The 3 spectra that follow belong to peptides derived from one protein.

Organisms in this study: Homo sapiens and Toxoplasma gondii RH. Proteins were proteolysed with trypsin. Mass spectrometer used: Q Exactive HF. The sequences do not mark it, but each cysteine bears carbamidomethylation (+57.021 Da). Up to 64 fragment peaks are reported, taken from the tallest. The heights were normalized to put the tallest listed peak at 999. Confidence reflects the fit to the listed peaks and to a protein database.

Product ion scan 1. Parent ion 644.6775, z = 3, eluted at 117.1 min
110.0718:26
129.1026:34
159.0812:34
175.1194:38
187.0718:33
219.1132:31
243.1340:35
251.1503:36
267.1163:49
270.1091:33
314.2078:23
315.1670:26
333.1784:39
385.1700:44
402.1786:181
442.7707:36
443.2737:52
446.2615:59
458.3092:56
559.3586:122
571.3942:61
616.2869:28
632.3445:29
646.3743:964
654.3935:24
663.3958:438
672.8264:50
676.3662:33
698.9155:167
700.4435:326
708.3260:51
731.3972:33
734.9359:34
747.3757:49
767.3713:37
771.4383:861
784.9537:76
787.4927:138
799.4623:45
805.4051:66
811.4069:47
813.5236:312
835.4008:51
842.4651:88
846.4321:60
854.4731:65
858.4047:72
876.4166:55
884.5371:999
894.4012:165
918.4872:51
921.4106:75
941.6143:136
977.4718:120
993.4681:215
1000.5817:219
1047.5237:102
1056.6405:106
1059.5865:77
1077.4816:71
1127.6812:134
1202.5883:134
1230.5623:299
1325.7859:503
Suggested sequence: TM[+15.9949]DTAAPTADKLEIAIVR
Assignment confidence: 99%
Identified fragments:
110.0718:26 [unassigned]
129.1026:34 [unassigned]
159.0812:34 [unassigned]
175.1194:38 [y1+]
187.0718:33 [unassigned]
219.1132:31 [unassigned]
243.1340:35 [unassigned]
251.1503:36 [unassigned]
267.1163:49 [unassigned]
270.1091:33 [unassigned]
314.2078:23 [unassigned]
315.1670:26 [internal ADK]
333.1784:39 [unassigned]
385.1700:44 [internal PTAD]
402.1786:181 [unassigned]
442.7707:36 [unassigned]
443.2737:52 [unassigned]
446.2615:59 [unassigned]
458.3092:56 [y4+]
559.3586:122 [unassigned]
571.3942:61 [y5+]
616.2869:28 [unassigned]
632.3445:29 [unassigned]
646.3743:964 [unassigned]
654.3935:24 [y12-H2O++]
663.3958:438 [y12++]
672.8264:50 [unassigned]
676.3662:33 [unassigned]
698.9155:167 [y13++]
700.4435:326 [y6+]
708.3260:51 [unassigned]
731.3972:33 [unassigned]
734.9359:34 [unassigned]
747.3757:49 [unassigned]
767.3713:37 [unassigned]
771.4383:861 [unassigned]
784.9537:76 [y15++]
787.4927:138 [unassigned]
799.4623:45 [unassigned]
805.4051:66 [unassigned]
811.4069:47 [unassigned]
813.5236:312 [y7+]
835.4008:51 [unassigned]
842.4651:88 [y16++]
846.4321:60 [unassigned]
854.4731:65 [unassigned]
858.4047:72 [unassigned]
876.4166:55 [unassigned]
884.5371:999 [unassigned]
894.4012:165 [unassigned]
918.4872:51 [unassigned]
921.4106:75 [unassigned]
941.6143:136 [y8+]
977.4718:120 [unassigned]
993.4681:215 [unassigned]
1000.5817:219 [unassigned]
1047.5237:102 [unassigned]
1056.6405:106 [y9+]
1059.5865:77 [unassigned]
1077.4816:71 [unassigned]
1127.6812:134 [y10+]
1202.5883:134 [unassigned]
1230.5623:299 [unassigned]
1325.7859:503 [y12+]

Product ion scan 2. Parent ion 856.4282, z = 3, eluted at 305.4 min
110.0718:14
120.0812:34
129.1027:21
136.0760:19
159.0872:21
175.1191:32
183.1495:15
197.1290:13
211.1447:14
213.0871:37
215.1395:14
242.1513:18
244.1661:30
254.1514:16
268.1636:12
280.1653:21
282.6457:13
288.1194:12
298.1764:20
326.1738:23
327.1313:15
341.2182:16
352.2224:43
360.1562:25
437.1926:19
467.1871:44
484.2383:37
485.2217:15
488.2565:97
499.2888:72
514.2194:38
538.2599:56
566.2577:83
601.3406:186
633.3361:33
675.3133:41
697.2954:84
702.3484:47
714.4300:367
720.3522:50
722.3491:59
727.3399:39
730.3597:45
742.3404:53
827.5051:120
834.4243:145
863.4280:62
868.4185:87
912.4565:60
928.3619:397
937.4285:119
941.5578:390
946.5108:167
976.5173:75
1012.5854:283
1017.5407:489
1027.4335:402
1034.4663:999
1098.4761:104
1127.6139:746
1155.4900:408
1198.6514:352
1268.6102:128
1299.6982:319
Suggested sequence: VDDHVMCAVAGLTADANILINQAR
Assignment confidence: 99%
Identified fragments:
110.0718:14 [immonium H]
120.0812:34 [unassigned]
129.1027:21 [unassigned]
136.0760:19 [unassigned]
159.0872:21 [unassigned]
175.1191:32 [y1+]
183.1495:15 [unassigned]
197.1290:13 [internal LT-H2O]
211.1447:14 [unassigned]
213.0871:37 [unassigned]
215.1395:14 [internal LT]
242.1513:18 [internal AVA]
244.1661:30 [unassigned]
254.1514:16 [unassigned]
268.1636:12 [unassigned]
280.1653:21 [unassigned]
282.6457:13 [unassigned]
288.1194:12 [internal TAD]
298.1764:20 [unassigned]
326.1738:23 [unassigned]
327.1313:15 [unassigned]
341.2182:16 [internal NIL]
352.2224:43 [unassigned]
360.1562:25 [unassigned]
437.1926:19 [unassigned]
467.1871:44 [b4+]
484.2383:37 [unassigned]
485.2217:15 [unassigned]
488.2565:97 [y4+]
499.2888:72 [unassigned]
514.2194:38 [b9++]
538.2599:56 [a5+]
566.2577:83 [b5+]
601.3406:186 [y5+]
633.3361:33 [unassigned]
675.3133:41 [unassigned]
697.2954:84 [b6+]
702.3484:47 [unassigned]
714.4300:367 [y6+]
720.3522:50 [unassigned]
722.3491:59 [unassigned]
727.3399:39 [unassigned]
730.3597:45 [unassigned]
742.3404:53 [unassigned]
827.5051:120 [y7+]
834.4243:145 [unassigned]
863.4280:62 [unassigned]
868.4185:87 [unassigned]
912.4565:60 [unassigned]
928.3619:397 [b8+]
937.4285:119 [unassigned]
941.5578:390 [y8+]
946.5108:167 [unassigned]
976.5173:75 [unassigned]
1012.5854:283 [y9+]
1017.5407:489 [unassigned]
1027.4335:402 [b9+]
1034.4663:999 [unassigned]
1098.4761:104 [b10+]
1127.6139:746 [y10+]
1155.4900:408 [b11+]
1198.6514:352 [y11+]
1268.6102:128 [unassigned]
1299.6982:319 [y12+]

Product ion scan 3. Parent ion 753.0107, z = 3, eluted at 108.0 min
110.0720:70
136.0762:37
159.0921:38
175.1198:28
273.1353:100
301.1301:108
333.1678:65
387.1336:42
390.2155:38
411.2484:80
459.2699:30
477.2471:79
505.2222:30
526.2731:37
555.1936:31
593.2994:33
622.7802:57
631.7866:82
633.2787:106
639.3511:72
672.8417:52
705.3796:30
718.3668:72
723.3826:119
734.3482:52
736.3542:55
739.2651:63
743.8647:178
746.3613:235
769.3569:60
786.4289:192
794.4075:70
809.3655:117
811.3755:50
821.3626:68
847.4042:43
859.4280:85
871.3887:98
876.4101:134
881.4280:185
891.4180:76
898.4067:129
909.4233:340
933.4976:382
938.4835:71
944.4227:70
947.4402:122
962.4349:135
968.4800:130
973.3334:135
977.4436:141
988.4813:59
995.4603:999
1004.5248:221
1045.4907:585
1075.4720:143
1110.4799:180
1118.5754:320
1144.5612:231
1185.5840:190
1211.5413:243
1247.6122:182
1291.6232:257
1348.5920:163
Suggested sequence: HYGFQLYHTDPSGNYSGWK
Assignment confidence: 99%
Identified fragments:
110.0720:70 [immonium H]
136.0762:37 [immonium Y]
159.0921:38 [immonium W]
175.1198:28 [unassigned]
273.1353:100 [a2+]
301.1301:108 [b2+]
333.1678:65 [unassigned]
387.1336:42 [unassigned]
390.2155:38 [y3+]
411.2484:80 [unassigned]
459.2699:30 [unassigned]
477.2471:79 [y4+]
505.2222:30 [b4+]
526.2731:37 [unassigned]
555.1936:31 [unassigned]
593.2994:33 [unassigned]
622.7802:57 [b10-H2O++]
631.7866:82 [b10++]
633.2787:106 [b5+]
639.3511:72 [unassigned]
672.8417:52 [unassigned]
705.3796:30 [unassigned]
718.3668:72 [a6+]
723.3826:119 [unassigned]
734.3482:52 [unassigned]
736.3542:55 [y6-H2O+]
739.2651:63 [unassigned]
743.8647:178 [unassigned]
746.3613:235 [b6+]
769.3569:60 [unassigned]
786.4289:192 [unassigned]
794.4075:70 [unassigned]
809.3655:117 [b14++]
811.3755:50 [y7+]
821.3626:68 [unassigned]
847.4042:43 [unassigned]
859.4280:85 [unassigned]
871.3887:98 [unassigned]
876.4101:134 [unassigned]
881.4280:185 [a7+]
891.4180:76 [b7-H2O+]
898.4067:129 [y8+]
909.4233:340 [b7+]
933.4976:382 [unassigned]
938.4835:71 [unassigned]
944.4227:70 [unassigned]
947.4402:122 [unassigned]
962.4349:135 [unassigned]
968.4800:130 [unassigned]
973.3334:135 [unassigned]
977.4436:141 [y9-H2O+]
988.4813:59 [unassigned]
995.4603:999 [y9+]
1004.5248:221 [unassigned]
1045.4907:585 [unassigned]
1075.4720:143 [unassigned]
1110.4799:180 [y10+]
1118.5754:320 [unassigned]
1144.5612:231 [unassigned]
1185.5840:190 [unassigned]
1211.5413:243 [y11+]
1247.6122:182 [unassigned]
1291.6232:257 [unassigned]
1348.5920:163 [y12+]

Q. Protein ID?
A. Proteasome subunit alpha type (BN1205_092100, B9PNI2, Toxoplasma gondii).

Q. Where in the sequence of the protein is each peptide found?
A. VDDHVMCAVAGLTADANILINQAR (68-91), HYGFQLYHTDPSGNYSGWK (142-160), TMDTAAPTADKLEIAIVR (199-216).

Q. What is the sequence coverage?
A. 61 of 252 residues covered (24%).